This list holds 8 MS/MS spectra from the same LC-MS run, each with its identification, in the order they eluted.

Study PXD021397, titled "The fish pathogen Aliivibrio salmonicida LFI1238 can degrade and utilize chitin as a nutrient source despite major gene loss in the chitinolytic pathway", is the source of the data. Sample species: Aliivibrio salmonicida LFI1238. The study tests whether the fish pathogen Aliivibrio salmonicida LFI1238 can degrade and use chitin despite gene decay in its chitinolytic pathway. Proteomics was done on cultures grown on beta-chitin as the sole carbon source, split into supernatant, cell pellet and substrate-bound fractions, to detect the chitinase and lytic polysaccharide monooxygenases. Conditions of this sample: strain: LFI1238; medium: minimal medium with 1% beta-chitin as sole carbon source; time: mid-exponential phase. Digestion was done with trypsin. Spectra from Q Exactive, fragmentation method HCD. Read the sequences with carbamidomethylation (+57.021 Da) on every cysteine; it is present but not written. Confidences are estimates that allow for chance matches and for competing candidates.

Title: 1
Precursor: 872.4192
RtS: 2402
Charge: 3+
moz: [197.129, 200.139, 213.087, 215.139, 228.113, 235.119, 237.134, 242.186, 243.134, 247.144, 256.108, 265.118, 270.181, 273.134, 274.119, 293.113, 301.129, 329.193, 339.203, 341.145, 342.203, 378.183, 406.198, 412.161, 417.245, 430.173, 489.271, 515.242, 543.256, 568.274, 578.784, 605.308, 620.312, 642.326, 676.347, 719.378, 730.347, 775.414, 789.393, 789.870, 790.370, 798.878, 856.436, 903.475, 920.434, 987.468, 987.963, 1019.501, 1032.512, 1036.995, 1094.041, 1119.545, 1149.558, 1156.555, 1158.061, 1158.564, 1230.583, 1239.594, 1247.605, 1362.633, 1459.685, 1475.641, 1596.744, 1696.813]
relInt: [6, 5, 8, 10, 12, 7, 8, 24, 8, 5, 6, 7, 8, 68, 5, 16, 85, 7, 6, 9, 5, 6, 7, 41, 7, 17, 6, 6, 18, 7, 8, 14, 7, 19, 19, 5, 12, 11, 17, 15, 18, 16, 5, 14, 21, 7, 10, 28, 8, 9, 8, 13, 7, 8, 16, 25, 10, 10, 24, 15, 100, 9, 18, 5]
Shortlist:
1) HYEIVFMVHPDQSEQVAGMIER (99%)
What each peak is: 417.245 [y3], 605.308 [y5], 676.347 [y6], 775.414 [y7], 903.475 [y8], 1032.512 [y9], 1119.545 [y10], 1247.605 [y11], 1362.633 [y12], 1459.685 [y13], 730.347 [y13++], 1596.744 [y14], 798.878 [y14++], 987.468 [y17++], 1036.995 [y18++], 1158.061 [y20++], 1239.594 [y21++], 301.129 [b2], 430.173 [b3], 543.256 [b4], 642.326 [b5], 789.393 [b6], 920.434 [b7], 1019.501 [b8], 1156.555 [b9], 578.784 [b9++], 1230.583 [y11-NH3], 789.870 [y14-H2O++], 790.370 [y14-NH3++], 1149.558 [y20-NH3++], 412.161 [b3-H2O], 273.134 [a2], 213.087 [int. PD], 215.139 [int. EI-CO], 235.119 [int. HP], 237.134 [int. VH], 243.134 [int. EI], 247.144 [int. VF], 265.118 [int. YE-CO], 293.113 [int. YE], 341.145 [int. PDQ], 342.203 [int. EIV], 378.183 [int. VFM], 406.198 [int. YEI], 489.271 [int. EIVF], 515.242 [int. FMVH], 987.963 [y17++ isotope], 1158.564 [y20++ isotope]

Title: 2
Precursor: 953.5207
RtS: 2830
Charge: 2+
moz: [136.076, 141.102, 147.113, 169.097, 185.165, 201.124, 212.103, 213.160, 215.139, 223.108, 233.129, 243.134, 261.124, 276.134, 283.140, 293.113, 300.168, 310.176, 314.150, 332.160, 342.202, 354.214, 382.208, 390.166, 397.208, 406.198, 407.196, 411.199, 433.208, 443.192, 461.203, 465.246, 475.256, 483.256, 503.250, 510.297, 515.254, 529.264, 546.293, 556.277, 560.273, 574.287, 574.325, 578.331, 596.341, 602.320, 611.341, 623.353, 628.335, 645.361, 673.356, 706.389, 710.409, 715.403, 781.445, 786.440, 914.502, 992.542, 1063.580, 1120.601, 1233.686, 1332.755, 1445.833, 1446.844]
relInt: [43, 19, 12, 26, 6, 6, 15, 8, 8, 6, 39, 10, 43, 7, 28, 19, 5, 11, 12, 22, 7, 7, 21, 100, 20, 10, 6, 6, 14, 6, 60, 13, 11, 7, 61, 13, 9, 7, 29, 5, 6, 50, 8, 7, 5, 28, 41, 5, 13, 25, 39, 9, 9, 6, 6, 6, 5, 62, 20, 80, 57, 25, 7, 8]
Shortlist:
1) APYELVIGAPNAVTLSYK (99%)
What each peak is: 147.113 [y1], 310.176 [y2], 397.208 [y3], 510.297 [y4], 611.341 [y5], 710.409 [y6], 781.445 [y7], 992.542 [y9], 1063.580 [y10], 1120.601 [y11], 1233.686 [y12], 1332.755 [y13], 1445.833 [y14], 169.097 [b2], 332.160 [b3], 461.203 [b4], 574.287 [b5], 673.356 [b6], 786.440 [b7], 914.502 [b9], 314.150 [b3-H2O], 443.192 [b4-H2O], 556.277 [b5-H2O], 141.102 [a2], 433.208 [a4], 546.293 [a5], 645.361 [a6], 185.165 [int. LV-CO], 201.124 [int. VT], 212.103 [int. PN], 213.160 [int. LV], 215.139 [int. TL], 233.129 [int. PY-CO], 243.134 [int. EL], 261.124 [int. PY], 283.140 [int. APN], 293.113 [int. YE], 342.202 [int. ELV], 382.208 [int. PNAV], 390.166 [int. PYE], 406.198 [int. YEL], 483.256 [int. PNAVT], 503.250 [int. PYEL], 596.341 [int. PNAVTL], 602.320 [int. PYELV], 715.403 [int. PYELVI], 136.076 [imm(Y)], 1446.844 [y14 isotope]

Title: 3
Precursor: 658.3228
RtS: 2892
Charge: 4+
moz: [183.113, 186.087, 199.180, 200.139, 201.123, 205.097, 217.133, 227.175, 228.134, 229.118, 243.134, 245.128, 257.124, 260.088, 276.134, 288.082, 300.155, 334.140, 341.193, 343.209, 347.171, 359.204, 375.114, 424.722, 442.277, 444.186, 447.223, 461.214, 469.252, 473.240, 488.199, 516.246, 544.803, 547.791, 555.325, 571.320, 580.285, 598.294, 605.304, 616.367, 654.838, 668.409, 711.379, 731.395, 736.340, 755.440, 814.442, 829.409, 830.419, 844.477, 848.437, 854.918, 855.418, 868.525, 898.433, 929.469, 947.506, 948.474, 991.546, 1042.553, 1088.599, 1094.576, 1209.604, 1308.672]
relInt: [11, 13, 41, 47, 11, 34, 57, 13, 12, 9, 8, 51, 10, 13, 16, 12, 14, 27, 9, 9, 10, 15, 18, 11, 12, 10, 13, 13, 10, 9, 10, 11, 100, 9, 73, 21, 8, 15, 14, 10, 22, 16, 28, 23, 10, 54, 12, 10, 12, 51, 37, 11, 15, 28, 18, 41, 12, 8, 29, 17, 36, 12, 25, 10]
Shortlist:
1) GFGQAFQVSGDDLVDFVHLEQGHK (99%)
What each peak is: 341.193 [y3], 469.252 [y4], 598.294 [y5], 711.379 [y6], 848.437 [y7], 424.722 [y7++], 947.506 [y8], 1094.576 [y9], 547.791 [y9++], 1209.604 [y10], 605.304 [y10++], 1308.672 [y11], 654.838 [y11++], 854.918 [y15++], 898.433 [y16++], 205.097 [b2], 461.214 [b5], 736.340 [b7], 580.285 [y5-H2O], 830.419 [y7-H2O], 444.186 [b5-NH3], 257.124 [int. GQA], 260.088 [int. SGD], 288.082 [int. GDD], 347.171 [int. QAF], 375.114 [int. SGDD], 855.418 [y15++ isotope]

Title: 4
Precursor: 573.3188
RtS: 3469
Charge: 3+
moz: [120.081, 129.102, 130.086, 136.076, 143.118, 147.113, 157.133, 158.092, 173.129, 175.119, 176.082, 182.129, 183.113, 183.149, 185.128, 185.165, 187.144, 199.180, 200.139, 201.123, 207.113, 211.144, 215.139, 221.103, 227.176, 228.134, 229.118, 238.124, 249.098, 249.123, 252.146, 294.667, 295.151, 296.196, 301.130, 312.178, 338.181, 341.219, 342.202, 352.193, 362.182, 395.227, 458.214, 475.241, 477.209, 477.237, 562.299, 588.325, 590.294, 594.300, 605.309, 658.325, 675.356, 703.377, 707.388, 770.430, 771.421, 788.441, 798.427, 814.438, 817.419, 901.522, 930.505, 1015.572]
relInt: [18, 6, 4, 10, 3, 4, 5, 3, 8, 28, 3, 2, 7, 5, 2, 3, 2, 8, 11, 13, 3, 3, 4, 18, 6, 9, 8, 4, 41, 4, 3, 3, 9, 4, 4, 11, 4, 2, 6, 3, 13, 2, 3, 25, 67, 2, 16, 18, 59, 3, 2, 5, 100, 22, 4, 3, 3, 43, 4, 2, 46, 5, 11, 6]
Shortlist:
1) (pyro)-QHLDLLNILSLYHR (99%)
What each peak is: 175.119 [y1], 312.178 [y2], 475.241 [y3], 238.124 [y3++], 588.325 [y4], 294.667 [y4++], 675.356 [y5], 338.181 [y5++], 788.441 [y6], 901.522 [y7], 1015.572 [y8], 249.098 [b2], 362.182 [b3], 477.209 [b4], 590.294 [b5], 703.377 [b6], 352.193 [b6++], 817.419 [b7], 930.505 [b8], 158.092 [y1-NH3], 295.151 [y2-NH3], 458.214 [y3-NH3], 658.325 [y5-NH3], 770.430 [y6-H2O], 771.421 [y6-NH3], 221.103 [a2], 562.299 [a5], 173.129 [int. LS-CO], 183.113 [int. LS-H2O], 199.180 [int. LL-CO], 200.139 [int. LN-CO], 201.123 [int. LS], 227.176 [int. LL], 228.134 [int. LN], 229.118 [int. LD], 301.130 [int. YH], 341.219 [int. LLN], 342.202 [int. LDL], 136.076 [imm(Y)]

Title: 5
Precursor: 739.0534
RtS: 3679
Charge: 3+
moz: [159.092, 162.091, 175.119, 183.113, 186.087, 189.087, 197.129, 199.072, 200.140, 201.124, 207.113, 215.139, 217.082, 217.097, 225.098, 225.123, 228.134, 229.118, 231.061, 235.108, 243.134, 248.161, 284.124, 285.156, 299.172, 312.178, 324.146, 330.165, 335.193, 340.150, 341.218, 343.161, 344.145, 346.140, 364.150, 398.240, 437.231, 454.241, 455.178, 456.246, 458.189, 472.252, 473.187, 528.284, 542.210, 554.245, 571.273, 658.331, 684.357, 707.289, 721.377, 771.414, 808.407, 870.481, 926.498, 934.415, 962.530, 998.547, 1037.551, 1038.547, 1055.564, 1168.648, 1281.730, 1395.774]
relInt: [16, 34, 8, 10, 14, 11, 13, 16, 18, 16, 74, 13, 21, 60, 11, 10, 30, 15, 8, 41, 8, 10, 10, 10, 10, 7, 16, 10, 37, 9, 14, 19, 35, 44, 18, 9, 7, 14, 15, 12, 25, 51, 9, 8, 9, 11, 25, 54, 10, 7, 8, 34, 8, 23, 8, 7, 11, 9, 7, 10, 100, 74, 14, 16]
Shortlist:
1) FSELDDLNIIGQVIWHSTK (99%)
What each peak is: 248.161 [y2], 335.193 [y3], 472.252 [y4], 658.331 [y5], 771.414 [y6], 870.481 [y7], 998.547 [y8], 1055.564 [y9], 528.284 [y9++], 1168.648 [y10], 1281.730 [y11], 1395.774 [y12], 926.498 [y16++], 235.108 [b2], 364.150 [b3], 707.289 [b6], 934.415 [b8], 454.241 [y4-H2O], 1037.551 [y9-H2O], 217.097 [b2-H2O], 346.140 [b3-H2O], 207.113 [a2], 186.087 [int. GQ], 189.087 [int. ST], 199.072 [int. SE-H2O], 200.140 [int. LN-CO], 201.124 [int. LD-CO], 215.139 [int. EL-CO], 217.082 [int. SE], 225.098 [int. HS], 225.123 [int. EL-H2O], 228.134 [int. LN], 229.118 [int. LD], 231.061 [int. DD], 243.134 [int. EL], 285.156 [int. GQV], 299.172 [int. IGQ], 324.146 [int. WH], 330.165 [int. SEL], 341.218 [int. LNI], 343.161 [int. DLN], 344.145 [int. LDD], 398.240 [int. NIIG], 437.231 [int. IWH], 456.246 [int. DLNI], 458.189 [int. DDLN], 473.187 [int. ELDD]

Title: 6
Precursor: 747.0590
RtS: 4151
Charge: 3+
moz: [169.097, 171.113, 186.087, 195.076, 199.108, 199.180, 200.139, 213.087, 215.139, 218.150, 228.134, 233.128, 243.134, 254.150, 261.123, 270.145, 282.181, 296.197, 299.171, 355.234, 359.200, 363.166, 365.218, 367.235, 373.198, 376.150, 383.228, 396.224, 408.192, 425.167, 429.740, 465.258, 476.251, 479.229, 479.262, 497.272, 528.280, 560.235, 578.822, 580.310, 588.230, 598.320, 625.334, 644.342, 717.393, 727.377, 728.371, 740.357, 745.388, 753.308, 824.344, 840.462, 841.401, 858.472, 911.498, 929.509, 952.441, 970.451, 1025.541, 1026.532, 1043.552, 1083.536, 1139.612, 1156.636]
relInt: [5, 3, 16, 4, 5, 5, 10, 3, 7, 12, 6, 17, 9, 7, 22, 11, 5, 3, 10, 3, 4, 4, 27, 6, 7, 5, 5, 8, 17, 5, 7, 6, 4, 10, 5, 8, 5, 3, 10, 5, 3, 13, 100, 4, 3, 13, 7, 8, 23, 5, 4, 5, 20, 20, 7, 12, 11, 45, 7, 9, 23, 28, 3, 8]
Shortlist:
1) TPAINTFIANLIETDPYFAK (98%)
What each peak is: 218.150 [y2], 365.218 [y3], 528.280 [y4], 625.334 [y5], 740.357 [y6], 841.401 [y7], 970.451 [y8], 1083.536 [y9], 199.108 [b2], 270.145 [b3], 383.228 [b4], 497.272 [b5], 598.320 [b6], 745.388 [b7], 858.472 [b8], 929.509 [b9], 1043.552 [b10], 1156.636 [b11], 200.139 [y2-H2O], 952.441 [y8-H2O], 479.262 [b5-H2O], 580.310 [b6-H2O], 727.377 [b7-H2O], 840.462 [b8-H2O], 911.498 [b9-H2O], 1025.541 [b10-H2O], 1026.532 [b10-NH3], 1139.612 [b11-NH3], 171.113 [a2], 355.234 [a4], 717.393 [a7], 169.097 [int. PA], 186.087 [int. AN], 213.087 [int. DP], 215.139 [int. IE-CO], 228.134 [int. IN], 233.128 [int. PY-CO], 243.134 [int. IE], 261.123 [int. PY], 282.181 [int. PAI], 299.171 [int. AIN], 363.166 [int. NTF], 376.150 [int. DPY], 396.224 [int. PAIN], 408.192 [int. PYF], 476.251 [int. INTF], 479.229 [int. PYFA], 644.342 [int. PAINTF]

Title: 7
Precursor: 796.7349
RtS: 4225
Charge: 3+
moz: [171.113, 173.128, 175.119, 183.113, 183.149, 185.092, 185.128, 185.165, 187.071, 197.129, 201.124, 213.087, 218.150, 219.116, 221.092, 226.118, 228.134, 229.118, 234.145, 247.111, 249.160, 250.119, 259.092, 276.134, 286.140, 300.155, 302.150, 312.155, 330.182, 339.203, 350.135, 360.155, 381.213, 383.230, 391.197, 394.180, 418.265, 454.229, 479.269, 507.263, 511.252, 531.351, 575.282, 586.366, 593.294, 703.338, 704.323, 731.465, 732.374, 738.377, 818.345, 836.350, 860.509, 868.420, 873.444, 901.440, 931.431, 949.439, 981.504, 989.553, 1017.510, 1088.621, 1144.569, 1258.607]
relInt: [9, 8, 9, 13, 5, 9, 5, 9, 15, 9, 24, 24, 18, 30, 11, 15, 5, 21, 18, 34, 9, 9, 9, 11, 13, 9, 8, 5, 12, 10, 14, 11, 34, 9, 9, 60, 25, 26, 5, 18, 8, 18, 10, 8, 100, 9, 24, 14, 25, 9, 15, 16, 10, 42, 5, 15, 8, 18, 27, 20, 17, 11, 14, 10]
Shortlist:
1) M(ox)VFLPGALDGLNYLFQPDFSK (99%)
What each peak is: 234.145 [y2], 381.213 [y3], 593.294 [y5], 868.420 [y7], 981.504 [y8], 1144.569 [y9], 1258.607 [y10], 247.111 [b2], 394.180 [b3], 507.263 [b4], 732.374 [b7], 1017.510 [b10], 575.282 [y5-H2O], 703.338 [y6-H2O], 704.323 [y6-NH3], 183.113 [b2-CH4SO], 330.182 [b3-CH4SO], 219.116 [a2], 479.269 [a4], 171.113 [int. GL], 185.092 [int. PD-CO], 185.128 [int. AL], 201.124 [int. LD-CO], 213.087 [int. PD], 226.118 [int. QP], 228.134 [int. LN], 229.118 [int. LD], 276.134 [int. FQ], 286.140 [int. LDG], 300.155 [int. ALD], 339.203 [int. LPGA], 350.135 [int. DFS], 360.155 [int. PDF], 391.197 [int. LNY], 454.229 [int. PGALD], 511.252 [int. PGALDG]

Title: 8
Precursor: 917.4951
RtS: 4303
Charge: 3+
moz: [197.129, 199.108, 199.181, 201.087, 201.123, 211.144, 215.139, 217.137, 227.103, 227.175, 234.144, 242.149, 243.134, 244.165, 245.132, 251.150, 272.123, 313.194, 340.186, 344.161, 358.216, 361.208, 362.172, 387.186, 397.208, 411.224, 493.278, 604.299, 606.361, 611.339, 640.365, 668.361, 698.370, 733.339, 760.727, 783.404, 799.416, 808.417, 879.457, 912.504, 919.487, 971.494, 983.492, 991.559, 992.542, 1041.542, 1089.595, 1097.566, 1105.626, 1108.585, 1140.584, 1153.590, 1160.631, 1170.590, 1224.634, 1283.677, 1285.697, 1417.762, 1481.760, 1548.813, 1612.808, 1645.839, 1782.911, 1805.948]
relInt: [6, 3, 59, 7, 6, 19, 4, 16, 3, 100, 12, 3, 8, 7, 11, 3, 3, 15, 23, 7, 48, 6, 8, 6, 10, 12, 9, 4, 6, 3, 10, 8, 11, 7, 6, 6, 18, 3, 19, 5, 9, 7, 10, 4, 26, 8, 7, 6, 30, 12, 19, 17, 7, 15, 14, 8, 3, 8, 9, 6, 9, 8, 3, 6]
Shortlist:
1) IIMLPLEASGLMGSIAGIAEM(ox)FKVDK (90%)
What each peak is: 361.208 [y3], 783.404 [y6], 983.492 [y8], 1153.590 [y10], 1224.634 [y11], 1481.760 [y14], 1612.808 [y15], 1782.911 [y17], 1140.584 [y22++], 227.175 [b2], 358.216 [b3], 919.487 [y8-CH4SO], 1089.595 [y10-CH4SO], 1160.631 [y11-CH4SO], 604.299 [y11-NH3++], 1417.762 [y14-CH4SO], 1548.813 [y15-CH4SO], 1805.948 [y18-CH4SO], 1108.585 [y22-CH4SO++], 199.181 [a2], 242.149 [int. IAG], 340.186 [int. PLE], 411.224 [int. PLEA]
Another precursor seems to contribute: HLLEISDALLPTYLEEITSTLYSK (3+), giving 234.144 [y2], 251.150 [b2], 397.208 [y3], 493.278 [b4], 606.361 [b5], 611.339 [y5], 698.370 [y6], 799.416 [y7], 808.417 [b7], 879.457 [b8], 912.504 [y8], 992.542 [b9], 1041.542 [y9], 1105.626 [b10], 1170.590 [y10], 1283.677 [y11]